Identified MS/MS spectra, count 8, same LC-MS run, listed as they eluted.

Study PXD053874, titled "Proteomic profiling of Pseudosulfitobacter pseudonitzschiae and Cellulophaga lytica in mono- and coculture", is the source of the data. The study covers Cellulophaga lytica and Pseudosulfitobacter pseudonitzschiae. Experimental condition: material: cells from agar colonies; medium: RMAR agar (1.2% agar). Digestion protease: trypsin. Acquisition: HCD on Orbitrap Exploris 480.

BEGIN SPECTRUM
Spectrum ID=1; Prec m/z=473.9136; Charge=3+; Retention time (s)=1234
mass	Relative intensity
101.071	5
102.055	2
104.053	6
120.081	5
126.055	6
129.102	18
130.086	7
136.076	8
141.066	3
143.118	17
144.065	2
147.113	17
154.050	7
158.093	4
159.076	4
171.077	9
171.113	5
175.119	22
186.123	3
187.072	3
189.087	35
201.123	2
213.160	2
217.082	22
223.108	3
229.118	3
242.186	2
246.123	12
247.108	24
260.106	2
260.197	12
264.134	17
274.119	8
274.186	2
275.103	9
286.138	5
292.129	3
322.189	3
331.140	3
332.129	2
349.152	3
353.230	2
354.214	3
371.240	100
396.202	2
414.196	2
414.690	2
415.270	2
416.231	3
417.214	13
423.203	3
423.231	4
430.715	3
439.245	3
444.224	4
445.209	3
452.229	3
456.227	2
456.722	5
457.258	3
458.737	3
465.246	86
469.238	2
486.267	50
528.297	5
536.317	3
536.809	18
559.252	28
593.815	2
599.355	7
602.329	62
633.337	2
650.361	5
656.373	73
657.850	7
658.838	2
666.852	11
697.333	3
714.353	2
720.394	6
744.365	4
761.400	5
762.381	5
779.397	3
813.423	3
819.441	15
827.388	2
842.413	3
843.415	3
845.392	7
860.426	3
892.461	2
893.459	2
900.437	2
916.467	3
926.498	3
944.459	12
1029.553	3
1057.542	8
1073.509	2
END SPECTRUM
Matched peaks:
147.113,y1 +K
260.197,y2 +L
415.270,y7++
536.809,y9++ +QD
602.329,y10++ +M
666.852,y11++ +E
217.082,b2 +SE
129.102,y1-H2O
130.086,y1-NH3
242.186,y2-H2O
528.297,y9-NH3++
593.815,y10-NH3++
657.850,y11-H2O++
414.690,b7-H2O++
189.087,a2
101.071,imm. Q
102.055,imm. E
104.053,imm. M
Top hit: SEMQDRVNTVLK, 99%
Modifications: none; Precursor mass error: +0.1 ppm; From protein: Sulfate-transporting ATPase (Celly_2078, F0REC4); Residues: 112-123; Species: Cellulophaga lytica; Measured neutral mass: 1418.719 Da; Residues the ladder does not order: Q4-D5, R6-V10
Probable co-eluting peptide: QYGIDPVR (2+, m/z 474.25): y1 175.119, y2 274.186, b2 292.129, b3 349.152, y3 371.240, y4 486.267, y5 599.355, y6 656.373, y7 819.441

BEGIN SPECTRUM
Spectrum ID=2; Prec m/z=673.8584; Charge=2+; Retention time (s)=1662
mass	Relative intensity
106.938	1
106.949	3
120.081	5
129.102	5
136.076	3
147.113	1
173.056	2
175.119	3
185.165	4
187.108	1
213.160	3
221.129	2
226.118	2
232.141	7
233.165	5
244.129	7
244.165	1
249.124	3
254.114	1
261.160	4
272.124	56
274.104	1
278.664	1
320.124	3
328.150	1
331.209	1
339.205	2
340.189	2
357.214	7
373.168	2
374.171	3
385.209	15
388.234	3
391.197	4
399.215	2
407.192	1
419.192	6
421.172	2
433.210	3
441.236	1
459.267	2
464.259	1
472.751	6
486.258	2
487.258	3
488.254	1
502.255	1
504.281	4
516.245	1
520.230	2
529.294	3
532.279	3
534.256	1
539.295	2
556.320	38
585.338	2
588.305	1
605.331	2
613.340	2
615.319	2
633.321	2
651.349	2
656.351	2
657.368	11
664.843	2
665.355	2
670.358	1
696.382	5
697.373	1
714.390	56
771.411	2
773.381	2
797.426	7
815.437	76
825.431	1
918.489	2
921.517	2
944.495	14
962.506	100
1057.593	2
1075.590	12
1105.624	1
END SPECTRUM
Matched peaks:
175.119,y1 +R
232.141,y2 +G
331.209,y3 +V
388.234,y4 +G
459.267,y5 +A
556.320,y6 +P
657.368,y7 +T
714.390,y8 +G
815.437,y9 +T
962.506,y10 +F
1075.590,y11 +I
173.056,b2 +GD
272.124,b3 +V
385.209,b4 +I
532.279,b5 +F
633.321,b6 +T
539.295,y6-NH3
696.382,y8-H2O
797.426,y9-H2O
399.215,y9-H2O++
944.495,y10-H2O
472.751,y10-H2O++
529.294,y11-H2O++
254.114,b3-H2O
615.319,b6-H2O
773.381,b8-H2O
244.129,a3
357.214,a4
504.281,a5
605.331,a6
185.165,internal VI-CO
213.160,internal VI
221.129,internal FT-CO
226.118,internal PAG
233.165,internal IF-CO
249.124,internal FT
261.160,internal IF
407.192,internal FTGT
120.081,imm. F
Top hit: GDVIFTGTPAGVGR, 99%
Modifications: none; Precursor mass error: +2.4 ppm; From protein: Fumarylacetoacetate (FAA) hydrolase (Celly_0484, F0R9J7); Residues: 168-181; Species: Cellulophaga lytica; Measured neutral mass: 1345.702 Da; Residues the ladder does not order: G1-D2

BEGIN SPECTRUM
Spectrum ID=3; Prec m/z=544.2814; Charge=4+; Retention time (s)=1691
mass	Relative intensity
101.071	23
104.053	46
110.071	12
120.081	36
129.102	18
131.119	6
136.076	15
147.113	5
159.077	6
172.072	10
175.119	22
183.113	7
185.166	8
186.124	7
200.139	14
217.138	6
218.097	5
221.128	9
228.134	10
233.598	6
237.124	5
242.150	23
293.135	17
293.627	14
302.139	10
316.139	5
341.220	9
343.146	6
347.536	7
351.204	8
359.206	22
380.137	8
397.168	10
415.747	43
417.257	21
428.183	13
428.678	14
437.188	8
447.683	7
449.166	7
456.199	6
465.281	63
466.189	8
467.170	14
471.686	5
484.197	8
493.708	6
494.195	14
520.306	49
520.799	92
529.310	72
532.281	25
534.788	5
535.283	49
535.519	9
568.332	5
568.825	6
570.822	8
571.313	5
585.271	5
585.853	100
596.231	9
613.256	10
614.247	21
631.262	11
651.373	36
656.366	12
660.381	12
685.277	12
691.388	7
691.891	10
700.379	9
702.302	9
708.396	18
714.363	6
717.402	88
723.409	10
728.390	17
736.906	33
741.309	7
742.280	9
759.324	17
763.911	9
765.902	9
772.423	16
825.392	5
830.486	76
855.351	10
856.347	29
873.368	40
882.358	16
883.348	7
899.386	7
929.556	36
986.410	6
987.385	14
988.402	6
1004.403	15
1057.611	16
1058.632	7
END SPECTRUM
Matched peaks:
175.119,y1 +R
417.257,y3 +NK
532.281,y4 +D
660.381,y5 +K
717.402,y6 +G
359.206,y6++
830.486,y7 +L
415.747,y7++
929.556,y8 +V
465.281,y8++
1057.611,y9 +Q
529.310,y9++
585.853,y10++ +L
651.373,y11++ +M
708.396,y12++ +N
736.906,y13++ +G
772.423,y14++ +A
397.168,b3 +QMH
484.197,b4 +S
631.262,b5 +F
316.139,b5++
702.302,b6 +A
759.324,b7 +G
873.368,b8 +N
437.188,b8++
1004.403,b9 +M
700.379,y6-NH3
520.306,y9-H2O++
520.799,y9-NH3++
728.390,y13-NH3++
763.911,y14-NH3++
380.137,b3-NH3
466.189,b4-H2O
467.170,b4-NH3
233.598,b4-H2O++
613.256,b5-H2O
614.247,b5-NH3
685.277,b6-NH3
343.146,b6-NH3++
741.309,b7-H2O
855.351,b8-H2O
856.347,b8-NH3
428.183,b8-H2O++
428.678,b8-NH3++
987.385,b9-NH3
493.708,b9-H2O++
494.195,b9-NH3++
101.071,a1
172.072,internal GN
186.124,internal GK
200.139,internal QV-CO
228.134,internal QV
242.150,internal LQ
341.220,internal LQV
104.053,imm. M
110.071,imm. H
120.081,imm. F
Top hit: QMHSFAGNMLQVLGKDNKR, 99%
Modifications: none; Precursor mass error: +3.7 ppm; From protein: Amidinotransferase (Celly_2178, F0RF24); Residues: 237-255; Species: Cellulophaga lytica; Measured neutral mass: 2173.096 Da; Residues the ladder does not order: Q1-H3, N17-K18

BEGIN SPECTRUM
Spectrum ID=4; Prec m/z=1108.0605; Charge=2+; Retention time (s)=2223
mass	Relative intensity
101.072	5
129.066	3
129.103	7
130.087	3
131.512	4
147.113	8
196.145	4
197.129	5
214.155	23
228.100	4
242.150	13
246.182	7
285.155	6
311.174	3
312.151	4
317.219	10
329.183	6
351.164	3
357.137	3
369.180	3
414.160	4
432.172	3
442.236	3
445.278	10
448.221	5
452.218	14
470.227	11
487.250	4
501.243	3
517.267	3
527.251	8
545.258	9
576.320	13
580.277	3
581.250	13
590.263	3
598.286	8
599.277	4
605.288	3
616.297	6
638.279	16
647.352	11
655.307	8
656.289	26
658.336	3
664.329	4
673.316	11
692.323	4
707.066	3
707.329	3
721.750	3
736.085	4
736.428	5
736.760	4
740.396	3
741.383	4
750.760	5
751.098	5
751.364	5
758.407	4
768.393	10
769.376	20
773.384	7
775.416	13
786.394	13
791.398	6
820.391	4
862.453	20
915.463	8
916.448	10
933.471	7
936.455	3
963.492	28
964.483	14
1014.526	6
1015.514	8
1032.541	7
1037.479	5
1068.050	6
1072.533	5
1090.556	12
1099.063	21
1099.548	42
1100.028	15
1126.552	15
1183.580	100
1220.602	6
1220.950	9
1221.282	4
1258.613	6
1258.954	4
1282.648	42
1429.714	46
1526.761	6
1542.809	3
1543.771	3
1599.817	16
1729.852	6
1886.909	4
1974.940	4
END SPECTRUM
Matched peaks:
147.113,y1 +K
246.182,y2 +V
317.219,y3 +A
445.278,y4 +Q
576.320,y5 +M
647.352,y6 +A
775.416,y8 +GA
862.453,y9 +S
963.492,y10 +T
1126.552,y11 +Y
1183.580,y12 +G
1282.648,y13 +V
1429.714,y14 +F
1542.809,y15 +L
1599.817,y16 +G
915.463,y18++ +TE
1886.909,y19 +G
242.150,b2 +QI
329.183,b3 +S
487.250,b5 +GT
616.297,b6 +E
673.316,b7 +G
786.394,b8 +L
933.471,b9 +F
1032.541,b10 +V
129.103,y1-H2O
130.087,y1-NH3
791.398,y16-H2O++
311.174,b3-H2O
312.151,b3-NH3
369.180,b4-NH3
470.227,b5-NH3
598.286,b6-H2O
599.277,b6-NH3
655.307,b7-H2O
656.289,b7-NH3
768.393,b8-H2O
769.376,b8-NH3
916.448,b9-NH3
1014.526,b10-H2O
1015.514,b10-NH3
1072.533,b11-NH3
101.072,a1
214.155,a2
758.407,a8
1099.063,p-H2O++
1099.548,p-NH3++
129.066,internal GA
Top hit: QISGTEGLFVGYTSGAAMQAVK, 99%
Modifications: none; Precursor mass error: +3.3 ppm; From protein: Cysteine synthase (Celly_2721, F0RAH5); Residues: 269-290; Species: Cellulophaga lytica; Measured neutral mass: 2214.106 Da; Residues the ladder does not order: Q1-I2, G15-A16

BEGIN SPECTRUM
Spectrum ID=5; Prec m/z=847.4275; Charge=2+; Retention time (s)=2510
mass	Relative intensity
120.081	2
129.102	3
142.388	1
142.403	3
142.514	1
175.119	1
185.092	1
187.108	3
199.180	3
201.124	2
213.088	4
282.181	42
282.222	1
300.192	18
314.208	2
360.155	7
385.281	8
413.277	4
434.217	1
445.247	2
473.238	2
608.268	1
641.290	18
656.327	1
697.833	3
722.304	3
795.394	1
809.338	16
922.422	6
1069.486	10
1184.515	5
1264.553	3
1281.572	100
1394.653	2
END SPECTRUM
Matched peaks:
175.119,y1 +R
434.217,y4 +GMA
608.268,y5 +C[+71.0371]
722.304,y6 +N
809.338,y7 +S
922.422,y8 +I
1069.486,y9 +F
1184.515,y10 +D
1281.572,y11 +P
641.290,y11++
1394.653,y12 +I
697.833,y12++
187.108,b2 +VS
300.192,b3 +L
413.277,b4 +I
1264.553,y11-NH3
282.181,b3-H2O
385.281,a4
185.092,internal PD-CO
201.124,internal SL
213.088,internal PD
314.208,internal SLI
360.155,internal PDF
473.238,internal IPDF
120.081,imm. F
Top hit: VSLIPDFISNC[+71.0371]GMAR, 90%
From protein: Glu/Leu/Phe/Val dehydrogenase (Celly_2037, F0RDU8); Residues: 339-353; Species: Cellulophaga lytica; Measured neutral mass: 1692.840 Da

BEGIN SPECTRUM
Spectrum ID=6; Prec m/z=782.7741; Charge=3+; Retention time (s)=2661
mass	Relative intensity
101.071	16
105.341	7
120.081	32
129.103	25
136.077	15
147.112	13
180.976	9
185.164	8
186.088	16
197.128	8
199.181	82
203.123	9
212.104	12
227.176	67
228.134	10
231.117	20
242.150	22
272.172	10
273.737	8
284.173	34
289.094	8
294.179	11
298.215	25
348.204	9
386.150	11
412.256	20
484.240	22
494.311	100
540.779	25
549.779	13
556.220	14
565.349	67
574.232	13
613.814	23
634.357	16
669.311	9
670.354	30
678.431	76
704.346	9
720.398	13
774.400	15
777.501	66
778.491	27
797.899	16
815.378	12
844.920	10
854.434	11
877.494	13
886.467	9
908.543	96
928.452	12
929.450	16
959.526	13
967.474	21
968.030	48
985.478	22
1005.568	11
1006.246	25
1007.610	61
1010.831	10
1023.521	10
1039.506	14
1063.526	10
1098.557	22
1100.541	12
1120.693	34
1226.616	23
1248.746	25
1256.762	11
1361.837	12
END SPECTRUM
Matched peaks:
147.112,y1 +K
284.173,y2 +H
494.311,y4 +PL
565.349,y5 +A
678.431,y6 +L
777.501,y7 +V
908.543,y8 +M
1007.610,y9 +V
1120.693,y10 +L
1248.746,y11 +Q
1361.837,y12 +I
968.030,y17++
227.176,b2 +II
298.215,b3 +A
412.256,b4 +N
985.478,b9
1098.557,b10 +I
1226.616,b11 +Q
129.103,y1-H2O
959.526,y17-NH3++
967.474,b9-H2O
199.181,a2
186.088,internal AN
203.123,internal VM-CO
212.104,internal NP
231.117,internal VM
242.150,internal IQ
348.204,internal PLH
386.150,internal PNC[+71.0371]
574.232,internal PNC[+71.0371]ST
101.071,imm. Q
Top hit: IIANPNC[+71.0371]STIQLVMVLAPLHK, 90%
From protein: Aspartate-semialdehyde dehydrogenase (asd, F0RG43); Residues: 120-140; Species: Cellulophaga lytica; Measured neutral mass: 2345.300 Da

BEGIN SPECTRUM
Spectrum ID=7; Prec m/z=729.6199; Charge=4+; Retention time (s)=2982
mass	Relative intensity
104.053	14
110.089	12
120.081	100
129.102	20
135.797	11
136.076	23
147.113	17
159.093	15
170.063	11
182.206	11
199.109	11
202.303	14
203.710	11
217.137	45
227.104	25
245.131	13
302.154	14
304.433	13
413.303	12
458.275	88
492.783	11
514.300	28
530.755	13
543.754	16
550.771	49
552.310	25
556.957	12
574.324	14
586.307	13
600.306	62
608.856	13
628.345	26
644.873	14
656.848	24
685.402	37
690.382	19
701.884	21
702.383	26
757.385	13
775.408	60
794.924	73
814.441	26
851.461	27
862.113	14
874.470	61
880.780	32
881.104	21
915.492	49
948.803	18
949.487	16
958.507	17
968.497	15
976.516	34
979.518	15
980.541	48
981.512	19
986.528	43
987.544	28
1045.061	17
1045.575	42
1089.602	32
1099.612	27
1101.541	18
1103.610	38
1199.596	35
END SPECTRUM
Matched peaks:
147.113,y1 +K
690.382,y6
1103.610,y10
552.310,y10++
608.856,y11++ +I
701.884,y13++ +DA
794.924,y14++ +W
851.461,y15++ +I
915.492,y16++ +Q
880.780,y23+++
948.803,y25+++ +GF
129.102,y1-H2O
104.053,imm. M
120.081,imm. F
159.093,imm. W
702.383,y13++ 13C
Top hit: AGFGWEHGPFQIWDAIGVEKGIELMK, 90%
Modifications: none; Precursor mass error: +1.0 ppm; From protein: 3-hydroxyacyl-CoA dehydrogenase NAD-binding protein (Celly_2545, F0RIL8); Residues: 397-422; Species: Cellulophaga lytica; Measured neutral mass: 2914.450 Da; Residues the ladder does not order: G2-F3, G4-F10, D14-A15, G17-K20, G21-M25
Probable co-eluting peptide: MLGLTSPYILIATENIPSVR (3+, m/z 730.08): b2 245.131, b3 302.154, y4 458.275, y6 685.402, y7 814.441, b9 976.516, y9 986.528, b10 1089.602, y10 1099.612

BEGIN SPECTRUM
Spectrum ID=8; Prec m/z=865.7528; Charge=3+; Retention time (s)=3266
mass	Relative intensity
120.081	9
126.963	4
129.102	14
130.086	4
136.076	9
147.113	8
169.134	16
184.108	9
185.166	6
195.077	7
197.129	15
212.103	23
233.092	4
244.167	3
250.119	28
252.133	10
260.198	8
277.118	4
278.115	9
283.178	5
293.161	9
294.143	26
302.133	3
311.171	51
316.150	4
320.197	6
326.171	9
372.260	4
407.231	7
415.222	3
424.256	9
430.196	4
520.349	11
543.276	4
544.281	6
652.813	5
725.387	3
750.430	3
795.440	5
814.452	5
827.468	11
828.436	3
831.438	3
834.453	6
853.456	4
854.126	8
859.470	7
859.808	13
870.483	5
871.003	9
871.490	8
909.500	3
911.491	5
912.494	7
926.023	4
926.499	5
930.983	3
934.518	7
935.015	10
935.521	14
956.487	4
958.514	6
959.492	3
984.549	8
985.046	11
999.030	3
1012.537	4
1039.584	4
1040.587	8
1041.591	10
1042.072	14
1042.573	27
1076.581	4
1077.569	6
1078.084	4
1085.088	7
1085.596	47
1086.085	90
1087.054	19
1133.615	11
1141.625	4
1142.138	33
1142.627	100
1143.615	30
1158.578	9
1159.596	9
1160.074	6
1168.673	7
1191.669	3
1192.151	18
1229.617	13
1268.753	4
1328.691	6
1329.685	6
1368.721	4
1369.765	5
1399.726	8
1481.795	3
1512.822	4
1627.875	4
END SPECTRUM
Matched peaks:
147.113,y1 +K
244.167,y2 +P
372.260,y3 +K
795.440,y6 +FFE
958.514,y7 +Y
544.281,y8++ +E
1158.578,y9 +A
1229.617,y10 +A
1328.691,y11 +V
1399.726,y12 +A
1512.822,y13 +L
278.115,b2 +NY
129.102,y1-H2O
130.086,y1-NH3
250.119,a2
120.081,imm. F
136.076,imm. Y
1329.685,y11 13C
Top hit: NYGGTNEAEFLAVAAEYFFEKPK, 90%
Modifications: none; Precursor mass error: +1.4 ppm; From protein: Peptidase (Celly_0727, F0RBU3); Residues: 212-234; Species: Cellulophaga lytica; Measured neutral mass: 2594.237 Da; Residues the ladder does not order: N1-Y2, G3-F10, F18-E20